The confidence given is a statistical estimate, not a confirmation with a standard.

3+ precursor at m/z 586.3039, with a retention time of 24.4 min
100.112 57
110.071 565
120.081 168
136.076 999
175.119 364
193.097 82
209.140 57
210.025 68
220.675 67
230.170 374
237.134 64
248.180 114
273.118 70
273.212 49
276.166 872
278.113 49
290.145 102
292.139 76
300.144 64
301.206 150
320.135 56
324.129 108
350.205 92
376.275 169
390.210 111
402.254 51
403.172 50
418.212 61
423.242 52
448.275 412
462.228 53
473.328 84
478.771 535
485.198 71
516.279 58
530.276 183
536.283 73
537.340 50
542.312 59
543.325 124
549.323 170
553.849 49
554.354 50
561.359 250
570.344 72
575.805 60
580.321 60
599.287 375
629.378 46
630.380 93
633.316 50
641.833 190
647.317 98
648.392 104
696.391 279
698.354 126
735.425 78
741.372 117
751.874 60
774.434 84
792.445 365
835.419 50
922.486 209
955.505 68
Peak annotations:
  175.119 y1+
  276.166 y2+
  462.228 y4+
  599.287 y5+
  698.354 y6+
  835.419 y7+
  418.212 y7++
  301.206 b1+
  402.254 b2+
  549.323 b3+
  696.391 b4+
  922.486 b6+
  530.276 b7++
  741.372 b11++
  273.212 a1+
  324.129 internal HAD
  110.071 H immonium
  120.081 F immonium
  230.170 tag ion
Top candidate: (+229.16)-ATFFPEHVHADTR
Conf.: very high
Molecular formula: C77[13C]4H118N21[15N]O22
Monoisotopic mass: 1755.8896 Da
Error: +0.2 ppm
Bond coverage: 10 of 12
Order taken from the database: P5-E6, A10-D11

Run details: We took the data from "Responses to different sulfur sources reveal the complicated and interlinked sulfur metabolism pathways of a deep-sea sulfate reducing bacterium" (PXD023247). Organism(s): Oceanidesulfovibrio marinus. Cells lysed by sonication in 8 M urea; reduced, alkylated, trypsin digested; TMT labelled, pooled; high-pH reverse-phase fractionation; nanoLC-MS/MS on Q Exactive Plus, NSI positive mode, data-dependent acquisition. The sample: run type: fraction series; strain: CS1; material: cells. The digestion used trypsin. MS instrument: Q Exactive Plus | fragmentation: HCD.